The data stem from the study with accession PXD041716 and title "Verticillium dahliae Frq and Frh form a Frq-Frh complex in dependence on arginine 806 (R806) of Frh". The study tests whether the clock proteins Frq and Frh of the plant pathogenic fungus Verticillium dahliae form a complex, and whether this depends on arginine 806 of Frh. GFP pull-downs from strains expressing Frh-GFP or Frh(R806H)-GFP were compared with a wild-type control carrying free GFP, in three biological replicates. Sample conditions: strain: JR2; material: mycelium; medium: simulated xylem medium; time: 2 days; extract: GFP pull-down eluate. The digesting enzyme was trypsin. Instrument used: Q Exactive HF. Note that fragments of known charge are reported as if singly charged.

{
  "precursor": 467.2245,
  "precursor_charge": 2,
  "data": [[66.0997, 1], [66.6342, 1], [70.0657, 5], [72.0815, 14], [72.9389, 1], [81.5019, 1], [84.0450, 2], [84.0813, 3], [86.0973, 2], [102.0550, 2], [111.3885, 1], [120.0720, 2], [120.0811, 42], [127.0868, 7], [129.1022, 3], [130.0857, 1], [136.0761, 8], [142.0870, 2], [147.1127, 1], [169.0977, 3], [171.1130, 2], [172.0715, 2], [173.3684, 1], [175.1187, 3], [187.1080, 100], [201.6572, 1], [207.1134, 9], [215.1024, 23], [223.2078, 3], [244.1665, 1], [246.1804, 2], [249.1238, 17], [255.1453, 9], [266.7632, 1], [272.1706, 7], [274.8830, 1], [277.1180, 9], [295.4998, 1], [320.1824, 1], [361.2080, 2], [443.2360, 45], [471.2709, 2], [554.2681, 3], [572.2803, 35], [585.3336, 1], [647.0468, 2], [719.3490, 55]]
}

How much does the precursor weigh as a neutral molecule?
932.434 Da, found by subtracting 1.00728 from the m/z and multiplying the difference by 2.

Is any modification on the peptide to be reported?
Nope.

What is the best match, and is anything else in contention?
DVFEGNPR - high

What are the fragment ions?
a2: 187.1080
y6: 719.3490
y4: 443.2360
imm. F: 120.0811
y5: 572.2803
b2: 215.1024
int(FE-CO): 249.1238
imm. V: 72.0815
y2-NH3: 255.1453
int(FE): 277.1180
y2: 272.1706
imm. P: 70.0657
y5-H2O: 554.2681
y1: 175.1187
int(GN): 172.0715
imm. E: 102.0550
imm. E-H2O: 84.0450

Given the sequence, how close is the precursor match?
Expected m/z 467.2249; deviation -0.8 ppm.

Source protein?
ATP-dependent RNA helicase DOB1 (BJF96_g3877, A0AA44WN79), residues 6 to 13 (other genes whose proteins hold it: 1).

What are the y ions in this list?
y1, y2, y4, y5 and y6.